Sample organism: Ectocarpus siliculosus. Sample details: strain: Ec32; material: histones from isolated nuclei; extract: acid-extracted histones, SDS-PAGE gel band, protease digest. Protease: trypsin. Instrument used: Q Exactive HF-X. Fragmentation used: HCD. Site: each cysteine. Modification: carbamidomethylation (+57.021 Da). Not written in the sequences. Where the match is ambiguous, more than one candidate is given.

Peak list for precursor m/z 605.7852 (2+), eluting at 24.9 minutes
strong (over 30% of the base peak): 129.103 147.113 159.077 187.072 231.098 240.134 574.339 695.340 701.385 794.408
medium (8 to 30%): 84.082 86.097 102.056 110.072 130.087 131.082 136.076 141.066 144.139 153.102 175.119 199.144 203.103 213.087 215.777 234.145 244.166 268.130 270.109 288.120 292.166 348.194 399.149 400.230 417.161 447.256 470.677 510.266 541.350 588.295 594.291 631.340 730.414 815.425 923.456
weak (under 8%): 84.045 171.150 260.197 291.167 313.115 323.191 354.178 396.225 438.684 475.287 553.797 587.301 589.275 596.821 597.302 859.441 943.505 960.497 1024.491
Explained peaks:
147.113  y1
234.145  y2
447.256  y4
594.291  y5
695.340  y6
794.408  y7
923.456  y8
1024.491  y9
187.072  b2
288.120  b3
417.161  b4
129.103  y1-18
130.087  y1-17
631.340  y6-64
730.414  y7-64
960.497  y9-64
270.109  b3-18
399.149  b4-18
159.077  a2
84.045  Imm-E-18
84.082  Imm-K-17
102.056  Imm-E
Match: GETEVTM(ox)VNSK
Estimated confidence: confident
Other possibilities: n/a
Mods: oxidation on M7 | Bonds covered: 8 of 10 | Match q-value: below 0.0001 | Protein: Cytochrome f (petA, D1J7B1) | Location: 219-229 | Protein's organism: Ectocarpus siliculosus | Residues the ladder does not order: G1-E2, V8-N9